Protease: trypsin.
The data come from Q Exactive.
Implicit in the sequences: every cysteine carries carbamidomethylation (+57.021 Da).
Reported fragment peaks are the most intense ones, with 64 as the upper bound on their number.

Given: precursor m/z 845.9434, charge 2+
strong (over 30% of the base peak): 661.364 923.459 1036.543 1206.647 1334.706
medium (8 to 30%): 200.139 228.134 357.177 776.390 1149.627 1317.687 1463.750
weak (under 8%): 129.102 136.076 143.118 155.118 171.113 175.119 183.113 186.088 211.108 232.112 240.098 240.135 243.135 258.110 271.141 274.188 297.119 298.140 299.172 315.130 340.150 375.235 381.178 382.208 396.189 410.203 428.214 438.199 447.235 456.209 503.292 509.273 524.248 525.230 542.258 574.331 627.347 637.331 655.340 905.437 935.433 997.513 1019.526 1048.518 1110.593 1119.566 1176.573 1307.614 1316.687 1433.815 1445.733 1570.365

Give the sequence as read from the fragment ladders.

For the precursor at m/z 845.9434 in charge state 2+, the neutral mass is 1689.872 Da.

Here is the y series, read from the C-terminus and starting from water plus a proton (19.018):
y1 175.119: +156.101 = R
y2 274.188: +99.069 = V
y3 375.235: +101.047 = T
y4 503.292: +128.057 = Q
y5 574.331: +71.039 = A
y6 661.364: +87.033 = S
y7 776.390: +115.026 = D
y8 923.459: +147.069 = F
y9 1036.543: +113.084 = L/I
y10 1149.627: +113.084 = L/I
y11 1206.647: +57.020 = G
y12 1334.706: +128.059 = Q
y13 1463.750: +129.044 = E
Taking the last y ion from MH+ leaves 227.13 = a mass that would fit A + R, or L/I + N, or Q + V

Reading the b ions from the N-terminus, with a proton (1.007) as the start:
b2 228.134: +227.127 = a mass that would fit A + R, or L/I + N, or Q + V
b3 357.177: +129.043 = E
b5 542.258: +185.081 = a mass that would fit A + N, or G + Q
b6 655.340: +113.082 = L/I

Reading, N- to C-terminus: [gap 227.127]EQGLLFDSAQTVR (unresolved stretches are given as masses). L = Leu or Ile.

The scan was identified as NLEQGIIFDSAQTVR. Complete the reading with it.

NL accounts for the 227.127 gap (calc. 227.127).
Peptide mass: 1689.869 Da (calculated).

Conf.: very high
What each peak is: 1036.543 y9 | 923.459 y8 | 1206.647 y11 | 661.364 y6 | 1334.706 y12 | 776.390 y7 | 200.139 a2 | 228.134 b2 | 1149.627 y10 | 1317.687 y12-NH3 | 1463.750 y13 | 357.177 b3 | 175.119 y1 | 542.258 b5 | 211.108 b2-NH3 | 240.098 internal-EQ-H2O | 1316.687 y12-H2O | 574.331 y5 | 525.230 b5-NH3 | 299.172 internal-QGI | 503.292 y4 | 297.119 internal-EQG-H2O | 315.130 internal-EQG | 258.110 internal-EQ | 375.235 y3 | 655.340 b6 | 186.088 internal-QG | 340.150 b3-NH3 | 627.347 a6 | 243.135 internal-LE | 171.113 internal-GI | 1445.733 y13-H2O | 428.214 internal-LEQG | 143.118 internal-GI-CO | 274.188 y2 | 637.331 b6-H2O | 524.248 b5-H2O